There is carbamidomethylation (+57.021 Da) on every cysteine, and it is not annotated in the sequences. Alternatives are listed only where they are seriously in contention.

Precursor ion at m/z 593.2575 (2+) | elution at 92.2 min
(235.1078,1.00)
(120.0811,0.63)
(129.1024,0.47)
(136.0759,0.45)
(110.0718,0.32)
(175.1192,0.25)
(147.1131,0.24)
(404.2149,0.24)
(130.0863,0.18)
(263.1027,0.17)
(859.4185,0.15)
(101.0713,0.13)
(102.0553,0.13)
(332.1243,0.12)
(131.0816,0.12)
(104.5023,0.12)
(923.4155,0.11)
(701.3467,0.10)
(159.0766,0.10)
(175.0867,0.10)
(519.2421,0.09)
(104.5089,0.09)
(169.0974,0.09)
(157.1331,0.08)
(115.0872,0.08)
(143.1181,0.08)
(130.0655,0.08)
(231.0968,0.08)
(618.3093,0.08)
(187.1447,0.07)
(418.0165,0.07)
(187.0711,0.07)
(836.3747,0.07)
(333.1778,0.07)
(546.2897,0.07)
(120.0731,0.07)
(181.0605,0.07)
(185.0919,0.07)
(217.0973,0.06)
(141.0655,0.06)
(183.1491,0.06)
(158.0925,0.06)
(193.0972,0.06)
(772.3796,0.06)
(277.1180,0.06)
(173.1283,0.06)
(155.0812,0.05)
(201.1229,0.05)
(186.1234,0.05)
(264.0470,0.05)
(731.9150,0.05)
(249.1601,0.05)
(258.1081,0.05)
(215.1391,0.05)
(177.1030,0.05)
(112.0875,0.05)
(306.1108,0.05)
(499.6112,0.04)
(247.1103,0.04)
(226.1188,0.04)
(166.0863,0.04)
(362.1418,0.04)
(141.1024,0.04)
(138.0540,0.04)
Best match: DFSAM[+15.9949]VDAGEK
ID confidence: almost certain, 99%
Modified residues: oxidation on M5 | Elemental formula: C49H76N12O20S | Mass error: -1.3 ppm | Explained intensity: 50% | Cleavages seen: 6 of 10 | Protein match: ABC transporter, ATP-binding protein YbiT (L490_2851, A0ABR4RD17) | Position in protein: 338-348 | Organism: Bordetella bronchiseptica | Observed mass: 1184.500 Da | Order not shown by the fragments: D1-F2, S3-M5, G9-E10
Peak labels:
- imm. E, 102.06
- imm. F, 120.08
- y1-H2O, 129.10
- y1-NH3, 130.09
- y1, 147.11
- a2, 235.11
- internal-AGE, 258.11
- b2, 263.10
- internal-SAM[+15.9949], 306.11
- b3-H2O, 332.12
- y3, 333.18
- y4, 404.21
- y5, 519.24
- y6, 618.31
- y7-CH4SO, 701.35
- y8-CH4SO, 772.38
- y9-CH4SO, 859.42
- y9, 923.42

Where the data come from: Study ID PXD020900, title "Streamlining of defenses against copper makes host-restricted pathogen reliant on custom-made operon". The analysed material came from Bordetella bronchiseptica. The sample: material: cells; medium: Stainer-Scholte medium. For digestion, trypsin was used. Acquired on Q Exactive.